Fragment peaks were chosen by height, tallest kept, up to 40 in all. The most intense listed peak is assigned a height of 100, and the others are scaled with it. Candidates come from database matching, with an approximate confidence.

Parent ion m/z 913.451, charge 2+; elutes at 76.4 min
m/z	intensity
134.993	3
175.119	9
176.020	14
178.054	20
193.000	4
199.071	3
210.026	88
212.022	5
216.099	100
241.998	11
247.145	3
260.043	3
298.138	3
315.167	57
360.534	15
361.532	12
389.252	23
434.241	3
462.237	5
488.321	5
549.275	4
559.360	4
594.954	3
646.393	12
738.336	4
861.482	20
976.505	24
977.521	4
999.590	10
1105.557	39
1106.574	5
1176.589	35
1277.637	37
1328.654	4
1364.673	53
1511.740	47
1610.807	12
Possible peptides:
- SQVFSTAEDSQSAVTIR	very high
Modified residues: none
Formula: C76H124N22O30
Calculated mass: 1824.8854 Da
Share of listed intensity explained: 71%
Backbone bonds with an ion: 13 of 16
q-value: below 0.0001
Neutral mass: 1824.887 Da
Residues whose order the peaks leave open: S1-Q2, S10-Q11, T15-I16
Assignments:
y(1) 175.119
b(2)-NH3 199.071
b(2) 216.099
internal-VF 247.145
b(3)-NH3 298.138
b(3) 315.167
y(3) 389.252
a(4) 434.241
b(4) 462.237
y(4) 488.321
b(5) 549.275
y(5) 559.360
y(6) 646.393
y(8) 861.482
y(9) 976.505
y(10) 1105.557
y(11) 1176.589
y(12) 1277.637
y(13) 1364.673
y(14) 1511.740
y(15) 1610.807

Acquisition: The protein sample was treated with trypsin for digestion. What were the spectra measured on? Q Exactive.